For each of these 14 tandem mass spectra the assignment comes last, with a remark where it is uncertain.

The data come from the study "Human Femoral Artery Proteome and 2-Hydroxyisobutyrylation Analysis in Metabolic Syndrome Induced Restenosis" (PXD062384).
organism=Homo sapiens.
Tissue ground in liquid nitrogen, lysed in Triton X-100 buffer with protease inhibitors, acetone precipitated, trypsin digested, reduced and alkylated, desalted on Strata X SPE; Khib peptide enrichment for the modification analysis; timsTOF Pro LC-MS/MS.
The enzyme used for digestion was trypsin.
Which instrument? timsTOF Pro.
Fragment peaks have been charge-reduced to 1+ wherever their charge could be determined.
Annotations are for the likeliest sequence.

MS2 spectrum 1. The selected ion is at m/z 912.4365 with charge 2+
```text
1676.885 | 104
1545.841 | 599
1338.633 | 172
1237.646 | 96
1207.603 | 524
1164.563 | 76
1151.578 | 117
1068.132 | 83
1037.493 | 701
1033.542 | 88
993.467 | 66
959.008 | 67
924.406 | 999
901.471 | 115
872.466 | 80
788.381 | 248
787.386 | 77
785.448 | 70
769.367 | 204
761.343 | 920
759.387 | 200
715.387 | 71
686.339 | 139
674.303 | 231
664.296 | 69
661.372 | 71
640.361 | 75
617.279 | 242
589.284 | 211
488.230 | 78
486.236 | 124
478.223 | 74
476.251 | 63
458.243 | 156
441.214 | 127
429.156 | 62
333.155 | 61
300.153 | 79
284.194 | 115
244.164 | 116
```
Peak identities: none
Sequence: no reliable match

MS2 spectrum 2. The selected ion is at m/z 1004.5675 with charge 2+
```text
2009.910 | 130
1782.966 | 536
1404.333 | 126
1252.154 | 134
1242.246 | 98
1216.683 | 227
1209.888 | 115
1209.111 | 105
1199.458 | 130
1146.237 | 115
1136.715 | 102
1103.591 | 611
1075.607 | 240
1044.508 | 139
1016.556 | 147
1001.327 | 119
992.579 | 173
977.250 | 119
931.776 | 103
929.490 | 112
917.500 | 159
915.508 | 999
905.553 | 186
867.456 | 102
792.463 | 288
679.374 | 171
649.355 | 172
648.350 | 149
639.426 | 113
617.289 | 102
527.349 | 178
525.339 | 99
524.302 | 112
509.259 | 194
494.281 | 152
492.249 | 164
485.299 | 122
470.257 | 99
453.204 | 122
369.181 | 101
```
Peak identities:
* 525.339 = b5
* 648.350 = y5
* 679.374 = b7
* 792.463 = b8
* 905.553 = b9
* 915.508 = y8
* 992.579 = b10
* 1016.556 = y9
* 1075.607 = b11-H2O
* 1103.591 = y10
* 1216.683 = y11
Sequence: LIIGQN(-17.03)GILSTPAVSC(+57.02)IIR
Estimated confidence: speculative

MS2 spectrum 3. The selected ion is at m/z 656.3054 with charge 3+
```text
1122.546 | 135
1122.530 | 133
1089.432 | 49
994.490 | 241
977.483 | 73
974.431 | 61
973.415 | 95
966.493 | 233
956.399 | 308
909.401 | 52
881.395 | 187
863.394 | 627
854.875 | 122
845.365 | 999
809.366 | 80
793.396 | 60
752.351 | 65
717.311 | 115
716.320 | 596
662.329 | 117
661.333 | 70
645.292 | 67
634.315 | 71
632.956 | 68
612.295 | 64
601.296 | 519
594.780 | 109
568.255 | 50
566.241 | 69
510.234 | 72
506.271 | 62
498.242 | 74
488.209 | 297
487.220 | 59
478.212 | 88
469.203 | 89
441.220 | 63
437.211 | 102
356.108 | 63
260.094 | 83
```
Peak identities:
* 478.212 = y8-H2O++
* 487.220 = y8++
* 488.209 = y4
* 601.296 = y5
* 661.333 = b6-H2O
* 716.320 = y6
* 845.365 = y7
* 863.394 = b8-H2O
* 881.395 = b8
* 956.399 = y8-NH3
* 966.493 = a9
* 973.415 = y8
* 994.490 = b9
* 1122.546 = b10
Sequence: ELEGHISDLQEDLD(-18.01)SER
Estimated confidence: speculative
Other possibilities: ELEGHISDLQEDLDS(-18.01)ER - speculative; ELEGHISDLQEDLDSE(-18.01)R - speculative
Localization is not certain.

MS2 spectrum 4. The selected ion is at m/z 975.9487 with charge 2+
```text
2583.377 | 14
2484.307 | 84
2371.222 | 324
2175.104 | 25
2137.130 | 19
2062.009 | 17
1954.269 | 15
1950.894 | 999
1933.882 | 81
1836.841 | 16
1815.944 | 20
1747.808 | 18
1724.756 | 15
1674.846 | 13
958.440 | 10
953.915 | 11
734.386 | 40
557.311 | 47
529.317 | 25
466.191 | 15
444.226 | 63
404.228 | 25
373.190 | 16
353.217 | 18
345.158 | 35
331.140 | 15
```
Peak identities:
* 404.228 = y3
* 1836.841 = y15
* 1950.894 = p
Sequence: NLTDFAEQYSIQDWAK, carrying a sodium ion in place of a proton (+21.982 Da) at an undetermined site
Estimated confidence: tentative

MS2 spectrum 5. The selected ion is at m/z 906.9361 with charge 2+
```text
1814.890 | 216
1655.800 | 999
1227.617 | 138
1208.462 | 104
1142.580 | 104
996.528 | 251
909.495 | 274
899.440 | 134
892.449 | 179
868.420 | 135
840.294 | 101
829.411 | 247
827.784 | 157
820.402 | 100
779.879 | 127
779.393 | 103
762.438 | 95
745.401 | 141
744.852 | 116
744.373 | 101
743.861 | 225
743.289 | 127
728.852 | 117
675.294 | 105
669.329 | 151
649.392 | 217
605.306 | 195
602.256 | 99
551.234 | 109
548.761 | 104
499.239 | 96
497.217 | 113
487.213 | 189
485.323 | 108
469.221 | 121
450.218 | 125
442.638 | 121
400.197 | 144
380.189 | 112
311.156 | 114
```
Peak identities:
* 485.323 = y4
* 605.306 = y11-H2O++
* 669.329 = y12-H2O++
* 743.861 = y13++
* 745.401 = y6-NH3
* 762.438 = y6
* 779.393 = y14++
* 909.495 = y7
* 996.528 = y8
* 1227.617 = y11
Sequence: SAPAMQSSGSFNYAR(+14.02)PK
Estimated confidence: speculative

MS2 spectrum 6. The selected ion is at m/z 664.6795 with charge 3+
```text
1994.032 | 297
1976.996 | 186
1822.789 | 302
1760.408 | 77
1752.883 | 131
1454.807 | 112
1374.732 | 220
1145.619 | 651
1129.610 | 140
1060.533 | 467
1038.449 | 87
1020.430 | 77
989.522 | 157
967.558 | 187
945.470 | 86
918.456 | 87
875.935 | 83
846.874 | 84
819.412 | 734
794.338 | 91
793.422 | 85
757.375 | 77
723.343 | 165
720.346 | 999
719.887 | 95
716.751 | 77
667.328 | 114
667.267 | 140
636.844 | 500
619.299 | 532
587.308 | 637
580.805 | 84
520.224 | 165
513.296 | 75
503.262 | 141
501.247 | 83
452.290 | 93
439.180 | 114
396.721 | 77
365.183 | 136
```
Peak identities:
* 520.224 = y4
* 587.308 = b10++
* 619.299 = y5
* 636.844 = b11++
* 720.346 = y6
* 819.412 = y7
* 875.935 = y15++
* 989.522 = y9
* 1060.533 = b9
* 1454.807 = b13-H2O
Sequence: IQIHHYPNGIVTVNC(+57.02)AR
Estimated confidence: good
Bond coverage: 7 of 16
Protein's organism: Homo sapiens
Residues whose order the peaks leave open: I1-Q2, I3-N8, N14-R17

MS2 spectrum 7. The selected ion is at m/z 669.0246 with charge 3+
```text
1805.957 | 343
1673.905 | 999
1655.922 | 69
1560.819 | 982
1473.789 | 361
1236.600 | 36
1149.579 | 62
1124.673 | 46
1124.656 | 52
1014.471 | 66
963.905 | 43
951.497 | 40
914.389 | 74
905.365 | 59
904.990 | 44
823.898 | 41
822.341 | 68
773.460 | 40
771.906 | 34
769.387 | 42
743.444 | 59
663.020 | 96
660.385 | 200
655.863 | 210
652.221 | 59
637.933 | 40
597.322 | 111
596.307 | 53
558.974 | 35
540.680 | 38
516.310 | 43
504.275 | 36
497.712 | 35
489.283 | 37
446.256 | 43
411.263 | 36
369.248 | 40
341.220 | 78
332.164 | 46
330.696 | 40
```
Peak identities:
* 330.696 = y6++
* 332.164 = b3
* 655.863 = y12++
* 660.385 = y6
* 663.020 = p-H2O+++
* 771.906 = y14-H2O++
* 1124.656 = y10
* 1473.789 = y13
* 1560.819 = y14
* 1673.905 = y15
Sequence: SLMLSYN(+0.98)AITHLPAGIFR
Estimated confidence: good
Bond coverage: 6 of 17
Protein's organism: Homo sapiens
Residues whose order the peaks leave open: S1-M3, N7-A8, I9-L12, P13-R18

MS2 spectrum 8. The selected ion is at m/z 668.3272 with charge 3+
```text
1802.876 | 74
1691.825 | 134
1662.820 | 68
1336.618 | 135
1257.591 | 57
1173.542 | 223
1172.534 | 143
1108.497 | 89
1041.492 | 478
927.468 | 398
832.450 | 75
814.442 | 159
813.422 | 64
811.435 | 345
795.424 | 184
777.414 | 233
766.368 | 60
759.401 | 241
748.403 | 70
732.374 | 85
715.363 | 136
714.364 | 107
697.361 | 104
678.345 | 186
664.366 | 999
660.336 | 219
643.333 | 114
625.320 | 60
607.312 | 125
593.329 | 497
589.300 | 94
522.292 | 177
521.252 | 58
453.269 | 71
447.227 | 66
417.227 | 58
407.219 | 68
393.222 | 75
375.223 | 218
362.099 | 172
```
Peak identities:
* 362.099 = MDD internal
* 375.223 = y3
* 407.219 = b6-H2O++
* 447.227 = AFVE internal
* 521.252 = y9++
* 522.292 = y4
* 593.329 = y5
* 643.333 = b4-H2O
* 664.366 = y6
* 714.364 = b5-H2O
* 732.374 = b5
* 811.435 = y7
* 1041.492 = y9
* 1172.534 = y10
Sequence: EQLK(+162.05)AVMDDFAAFVEK
Estimated confidence: good
Bond coverage: 8 of 15
Protein's organism: Homo sapiens
Residues whose order the peaks leave open: E1-A5, V14-K16

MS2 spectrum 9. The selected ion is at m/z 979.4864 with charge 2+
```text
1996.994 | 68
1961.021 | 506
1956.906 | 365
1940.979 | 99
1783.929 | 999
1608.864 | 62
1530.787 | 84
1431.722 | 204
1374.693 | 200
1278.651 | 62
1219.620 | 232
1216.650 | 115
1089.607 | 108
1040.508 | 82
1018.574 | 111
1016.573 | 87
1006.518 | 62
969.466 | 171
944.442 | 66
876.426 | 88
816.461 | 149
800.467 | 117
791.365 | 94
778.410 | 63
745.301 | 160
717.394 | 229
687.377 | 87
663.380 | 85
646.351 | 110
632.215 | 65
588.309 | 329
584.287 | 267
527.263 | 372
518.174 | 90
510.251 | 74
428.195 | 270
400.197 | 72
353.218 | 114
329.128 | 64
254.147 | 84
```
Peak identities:
* 329.128 = b4
* 353.218 = PGVV internal
* 428.195 = b5
* 527.263 = b6
* 584.287 = b7
* 646.351 = y5-NH3
* 663.380 = y5
* 778.410 = y6
* 1006.518 = y8
* 1374.693 = y12
* 1431.722 = y13
* 1530.787 = y14
* 1783.929 = y17
Sequence: CAPGVVGPAEADIDFDIIR
Estimated confidence: good
Bond coverage: 8 of 18
Protein's organism: Homo sapiens
Residues whose order the peaks leave open: C1-A2, P3-G4, P8-A11, D12-I13, F15-R19

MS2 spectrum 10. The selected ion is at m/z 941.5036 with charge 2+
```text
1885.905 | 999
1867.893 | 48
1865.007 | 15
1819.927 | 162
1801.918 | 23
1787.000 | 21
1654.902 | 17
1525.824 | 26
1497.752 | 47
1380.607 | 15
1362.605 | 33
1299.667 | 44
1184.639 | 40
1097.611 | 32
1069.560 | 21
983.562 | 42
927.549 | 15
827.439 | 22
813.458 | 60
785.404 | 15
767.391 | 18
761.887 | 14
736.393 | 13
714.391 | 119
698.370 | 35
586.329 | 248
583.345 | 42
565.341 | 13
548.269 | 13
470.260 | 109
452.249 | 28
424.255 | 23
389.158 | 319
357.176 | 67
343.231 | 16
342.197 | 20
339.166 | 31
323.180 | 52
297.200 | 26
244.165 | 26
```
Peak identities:
* 339.166 = b4-H2O
* 357.176 = b4
* 452.249 = b5-H2O
* 470.260 = b5
* 565.341 = b6-H2O
* 583.345 = b6
* 698.370 = b7
* 1184.639 = y12
* 1299.667 = y13
* 1525.824 = y15
Sequence: AVEGLLDATSGAD(-18.01)ADLLLR
Estimated confidence: speculative
Other possibilities: AVEGLLDATSGADAD(-18.01)LLLR - speculative; AVEGLLDAT(-18.01)SGADADLLLR - speculative; AVEGLLDATS(-18.01)GADADLLLR - speculative
Localization is not certain.

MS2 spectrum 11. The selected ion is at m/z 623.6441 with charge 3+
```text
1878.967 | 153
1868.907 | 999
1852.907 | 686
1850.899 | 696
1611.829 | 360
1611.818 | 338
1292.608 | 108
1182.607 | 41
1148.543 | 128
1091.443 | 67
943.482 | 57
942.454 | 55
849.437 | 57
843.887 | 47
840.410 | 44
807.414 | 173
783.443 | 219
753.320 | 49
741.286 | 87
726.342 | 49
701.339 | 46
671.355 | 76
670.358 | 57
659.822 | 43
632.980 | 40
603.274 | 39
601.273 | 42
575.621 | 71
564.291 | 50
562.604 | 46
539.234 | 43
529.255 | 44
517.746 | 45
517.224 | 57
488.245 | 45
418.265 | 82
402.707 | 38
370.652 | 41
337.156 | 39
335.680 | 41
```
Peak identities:
* 335.680 = y6++
* 337.156 = b3-H2O
* 370.652 = b6-H2O++
* 418.265 = y4
* 659.822 = b11-H2O++
* 670.358 = y6
* 726.342 = b12++
* 741.286 = b6-NH3
* 783.443 = y7
* 1611.818 = y14
Sequence: QEPC(+57.02)KDTVQIHDITGK
Estimated confidence: fair

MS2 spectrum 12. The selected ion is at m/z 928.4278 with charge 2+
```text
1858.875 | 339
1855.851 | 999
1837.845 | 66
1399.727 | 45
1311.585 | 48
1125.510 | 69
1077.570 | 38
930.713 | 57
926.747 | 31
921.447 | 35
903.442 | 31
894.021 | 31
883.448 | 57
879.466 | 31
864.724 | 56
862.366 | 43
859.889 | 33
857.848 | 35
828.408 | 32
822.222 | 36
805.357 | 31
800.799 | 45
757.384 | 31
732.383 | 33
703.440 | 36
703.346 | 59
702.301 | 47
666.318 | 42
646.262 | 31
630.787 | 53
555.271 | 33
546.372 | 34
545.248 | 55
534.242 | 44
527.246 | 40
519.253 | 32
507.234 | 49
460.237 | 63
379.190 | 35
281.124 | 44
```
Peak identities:
* 519.253 = y4
* 545.248 = b4
* 666.318 = y5
* 859.889 = y14++
* 1125.510 = y10
* 1311.585 = y11
Sequence: HYLMWGLSSDFWGEK
Estimated confidence: good
Bond coverage: 5 of 14
Protein's organism: Homo sapiens
Residues whose order the peaks leave open: Y2-M4, G6-D10, W12-K15

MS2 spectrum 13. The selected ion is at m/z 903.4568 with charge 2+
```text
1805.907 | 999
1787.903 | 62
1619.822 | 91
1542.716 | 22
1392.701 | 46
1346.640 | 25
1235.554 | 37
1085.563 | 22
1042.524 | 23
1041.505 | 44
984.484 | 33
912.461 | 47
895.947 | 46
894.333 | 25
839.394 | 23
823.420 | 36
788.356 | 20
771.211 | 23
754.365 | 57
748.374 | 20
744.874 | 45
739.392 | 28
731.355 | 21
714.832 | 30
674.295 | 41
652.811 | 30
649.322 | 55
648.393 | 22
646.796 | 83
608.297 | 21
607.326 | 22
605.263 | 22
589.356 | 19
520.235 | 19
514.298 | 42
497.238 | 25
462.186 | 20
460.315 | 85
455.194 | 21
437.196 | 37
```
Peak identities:
* 460.315 = y4
* 589.356 = y5
* 748.374 = b7-NH3
* 823.420 = y7
* 912.461 = b8
* 1542.716 = b14-H2O
* 1619.822 = y14
* 1805.907 = p
Sequence: VSLDVNHFAPDELTVK + a sodium ion in place of a proton (+21.982 Da) (site open)
Estimated confidence: tentative

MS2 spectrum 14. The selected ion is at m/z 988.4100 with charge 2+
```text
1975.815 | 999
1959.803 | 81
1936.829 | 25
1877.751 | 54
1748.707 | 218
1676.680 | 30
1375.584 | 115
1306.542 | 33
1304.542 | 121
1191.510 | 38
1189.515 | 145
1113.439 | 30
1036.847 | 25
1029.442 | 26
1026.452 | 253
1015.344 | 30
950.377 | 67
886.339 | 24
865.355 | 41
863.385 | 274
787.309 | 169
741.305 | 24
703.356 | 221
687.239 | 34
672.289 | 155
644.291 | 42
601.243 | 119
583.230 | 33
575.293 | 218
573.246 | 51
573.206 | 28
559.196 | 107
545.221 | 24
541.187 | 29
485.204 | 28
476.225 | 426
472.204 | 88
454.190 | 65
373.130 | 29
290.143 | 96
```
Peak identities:
* 787.309 = b7
* 863.385 = y7
* 950.377 = b8
* 1026.452 = y8
* 1113.439 = b9
* 1189.515 = y9
* 1975.815 = p
Sequence: DEENGKNYYFVSHDQM
Estimated confidence: speculative